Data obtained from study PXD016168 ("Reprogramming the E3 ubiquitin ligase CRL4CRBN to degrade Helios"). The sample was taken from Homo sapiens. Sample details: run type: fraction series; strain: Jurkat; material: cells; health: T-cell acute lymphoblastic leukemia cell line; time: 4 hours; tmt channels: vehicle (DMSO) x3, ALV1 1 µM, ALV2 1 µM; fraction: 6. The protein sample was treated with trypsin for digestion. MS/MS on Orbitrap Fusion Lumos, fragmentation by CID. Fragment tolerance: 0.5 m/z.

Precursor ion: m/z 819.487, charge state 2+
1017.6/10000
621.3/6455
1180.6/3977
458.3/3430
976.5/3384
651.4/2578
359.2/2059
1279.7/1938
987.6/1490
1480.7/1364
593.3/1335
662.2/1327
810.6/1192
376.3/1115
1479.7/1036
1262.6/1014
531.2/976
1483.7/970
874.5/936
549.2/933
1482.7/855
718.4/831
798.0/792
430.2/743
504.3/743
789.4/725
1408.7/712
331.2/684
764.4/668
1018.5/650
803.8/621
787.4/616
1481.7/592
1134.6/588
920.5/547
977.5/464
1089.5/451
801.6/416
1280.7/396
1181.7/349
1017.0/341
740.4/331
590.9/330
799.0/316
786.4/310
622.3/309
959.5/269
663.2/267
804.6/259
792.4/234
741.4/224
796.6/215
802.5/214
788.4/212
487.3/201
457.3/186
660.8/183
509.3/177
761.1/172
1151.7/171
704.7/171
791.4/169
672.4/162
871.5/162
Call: [+229.1629]-EVYPVGIFQK[+229.1629]
Probability: 99%
Mods: a TMT 6/10/11-plex tag on the N-terminus and a TMT 6/10/11-plex tag on K10 | Molecular formula: C73[13C]8H126N14[15N]2O19 | Theoretical neutral mass: 1636.9594 Da | Backbone bonds with an ion: 8 of 9 | Stretches of unproven order: V5-G6
Peak annotations:
ion	m/z
y7+	1017.6
b3+	621.3
y8+	1180.6
b2+	458.3
y3+	651.4
b1+	359.2
y9+	1279.7
b7+	987.6
a3+	593.3
precursor-H2O++	810.6
y1+	376.3
b9+	1262.6
b6+	874.5
b4+	718.4
a2+	430.2
y2+	504.3
a5+	789.4
a1+	331.2
y4+	764.4
y7+ iso1	1018.5
b8+	1134.6
y6+	920.5
y9+ iso1	1280.7
y8+ iso1	1181.7
y8++	590.9
b3+ iso1	622.3
a7+	959.5
y2-NH3+	487.3